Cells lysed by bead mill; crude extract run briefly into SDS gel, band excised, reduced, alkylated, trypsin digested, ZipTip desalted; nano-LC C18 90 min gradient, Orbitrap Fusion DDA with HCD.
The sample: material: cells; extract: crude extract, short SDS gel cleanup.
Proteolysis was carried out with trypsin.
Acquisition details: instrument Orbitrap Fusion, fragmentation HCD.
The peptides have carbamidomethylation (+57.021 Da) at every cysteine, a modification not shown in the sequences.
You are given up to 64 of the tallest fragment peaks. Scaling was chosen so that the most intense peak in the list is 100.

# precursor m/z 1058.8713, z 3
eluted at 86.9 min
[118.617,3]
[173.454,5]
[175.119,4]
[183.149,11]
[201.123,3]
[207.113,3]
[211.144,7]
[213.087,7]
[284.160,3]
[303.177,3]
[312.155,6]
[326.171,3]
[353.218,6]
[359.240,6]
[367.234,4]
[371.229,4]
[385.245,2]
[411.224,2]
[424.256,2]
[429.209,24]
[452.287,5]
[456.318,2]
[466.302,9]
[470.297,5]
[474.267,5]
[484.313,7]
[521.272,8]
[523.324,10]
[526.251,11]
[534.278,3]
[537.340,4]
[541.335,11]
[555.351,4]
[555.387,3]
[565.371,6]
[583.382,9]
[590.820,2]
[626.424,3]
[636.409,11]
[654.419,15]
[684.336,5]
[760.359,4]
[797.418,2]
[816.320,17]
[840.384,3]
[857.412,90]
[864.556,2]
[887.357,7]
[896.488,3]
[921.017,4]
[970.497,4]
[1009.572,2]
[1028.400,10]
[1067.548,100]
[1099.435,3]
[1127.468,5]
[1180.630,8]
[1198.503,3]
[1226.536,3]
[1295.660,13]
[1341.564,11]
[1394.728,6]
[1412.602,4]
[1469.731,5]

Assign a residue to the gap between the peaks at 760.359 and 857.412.
The gap is 97.053, which matches proline (P), residue mass 97.053.

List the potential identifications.
LGITVVAPLDTNCDPDVVDLPIPGNDDAIR, 0.99

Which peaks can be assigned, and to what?
175.119,y1 +R
359.240,y3 +AI
474.267,y4 +D
760.359,y7 +GND
857.412,y8 +P
429.209,y8++
970.497,y9 +I
1067.548,y10 +P
534.278,y10++
1180.630,y11 +L
590.820,y11++
1295.660,y12 +D
1394.728,y13 +V
385.245,b4
484.313,b5 +V
583.382,b6 +V
654.419,b7 +A
864.556,b9 +PL
1469.731,b14
840.384,y8-NH3
367.234,b4-H2O
466.302,b5-H2O
565.371,b6-H2O
636.409,b7-H2O
456.318,a5
555.387,a6
626.424,a7
183.149,int(PL-CO)
201.123,int(TV)
211.144,int(PL)
213.087,int(DP)
312.155,int(PDV)
326.171,int(PLD)
371.229,int(GITV)
411.224,int(PDVV)
526.251,int(PDVVD)

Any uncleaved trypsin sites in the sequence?
There are none.

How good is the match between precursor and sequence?
Taking 1058.8711 as the calculated m/z, the error equals +0.2 ppm.

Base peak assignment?
m/z 1067.548 is y10: the last 10 residues (PIPGNDDAIR), charge 1+.